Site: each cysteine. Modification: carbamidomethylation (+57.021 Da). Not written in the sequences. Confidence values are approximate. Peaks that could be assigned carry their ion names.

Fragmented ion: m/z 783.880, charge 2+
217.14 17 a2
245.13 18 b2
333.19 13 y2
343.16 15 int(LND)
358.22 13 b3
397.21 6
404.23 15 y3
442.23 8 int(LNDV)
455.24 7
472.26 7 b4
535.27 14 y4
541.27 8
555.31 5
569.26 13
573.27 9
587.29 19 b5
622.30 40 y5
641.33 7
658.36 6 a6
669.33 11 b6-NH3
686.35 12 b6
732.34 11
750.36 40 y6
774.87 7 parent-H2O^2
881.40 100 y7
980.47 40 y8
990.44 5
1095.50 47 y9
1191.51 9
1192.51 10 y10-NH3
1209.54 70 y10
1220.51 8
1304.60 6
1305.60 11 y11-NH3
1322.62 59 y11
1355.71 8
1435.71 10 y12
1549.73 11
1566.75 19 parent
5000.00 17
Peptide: MLLNDVMQSMAWK, probability 0.99
Calculated monoisotopic mass: 1565.7404 Da
Intensity explained: 83%

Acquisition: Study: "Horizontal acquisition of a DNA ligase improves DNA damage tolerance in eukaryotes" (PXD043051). Sampled organism(s): Adineta vaga. Experimental condition: material: whole animal soluble protein extract. Protein cleavage by trypsin. Which instrument? timsTOF Pro.